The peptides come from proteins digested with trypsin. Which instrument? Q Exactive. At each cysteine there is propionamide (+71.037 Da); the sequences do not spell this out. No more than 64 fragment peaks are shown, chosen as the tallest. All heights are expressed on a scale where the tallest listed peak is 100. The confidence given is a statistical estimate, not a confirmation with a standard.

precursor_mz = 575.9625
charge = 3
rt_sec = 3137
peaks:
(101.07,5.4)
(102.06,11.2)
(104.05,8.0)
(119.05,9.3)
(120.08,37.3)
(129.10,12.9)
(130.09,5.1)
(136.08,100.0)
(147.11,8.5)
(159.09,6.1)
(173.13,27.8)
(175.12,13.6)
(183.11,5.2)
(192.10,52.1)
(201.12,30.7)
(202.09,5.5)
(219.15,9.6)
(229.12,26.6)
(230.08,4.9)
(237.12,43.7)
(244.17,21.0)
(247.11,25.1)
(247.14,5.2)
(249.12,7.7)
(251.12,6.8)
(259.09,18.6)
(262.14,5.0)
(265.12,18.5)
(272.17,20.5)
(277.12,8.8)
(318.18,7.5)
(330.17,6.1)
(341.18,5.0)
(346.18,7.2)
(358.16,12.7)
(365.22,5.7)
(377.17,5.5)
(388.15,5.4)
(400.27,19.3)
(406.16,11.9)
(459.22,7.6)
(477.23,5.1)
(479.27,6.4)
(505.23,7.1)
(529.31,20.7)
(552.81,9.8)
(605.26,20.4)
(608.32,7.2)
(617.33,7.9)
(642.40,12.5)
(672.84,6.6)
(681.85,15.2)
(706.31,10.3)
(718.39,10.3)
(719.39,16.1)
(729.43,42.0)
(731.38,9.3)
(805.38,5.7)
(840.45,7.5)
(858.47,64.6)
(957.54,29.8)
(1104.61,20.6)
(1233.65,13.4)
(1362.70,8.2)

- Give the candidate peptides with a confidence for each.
  YTVEEFVESLEKPR
Match confidence: 99%
Alternative assignments: none found

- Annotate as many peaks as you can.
  y(1)	175.12
y(2)	272.17
y(3)	400.27
y(4)	529.31
y(5)	642.40
y(6)	729.43
y(6)(2+)	365.22
y(7)	858.47
y(8)	957.54
y(8)(2+)	479.27
y(9)	1104.61
y(9)(2+)	552.81
y(10)	1233.65
y(10)(2+)	617.33
y(11)	1362.70
y(11)(2+)	681.85
y(12)(2+)	731.38
b(2)	265.12
y(7)-H2O	840.45
y(10)-H2O(2+)	608.32
y(11)-H2O(2+)	672.84
b(2)-H2O	247.11
b(3)-H2O	346.18
a(2)	237.12
internal TV-CO	173.13
internal TV-H2O	183.11
internal TV	201.12
internal VE	229.12
internal EF-CO	249.12
internal EE	259.09
internal EF	277.12
internal TVE	330.17
internal VEE	358.16
internal EEF-H2O	388.15
internal EEF	406.16
internal VEEF	505.23
imm. E	102.06
imm. F	120.08
imm. Y	136.08

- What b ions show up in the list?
  b2.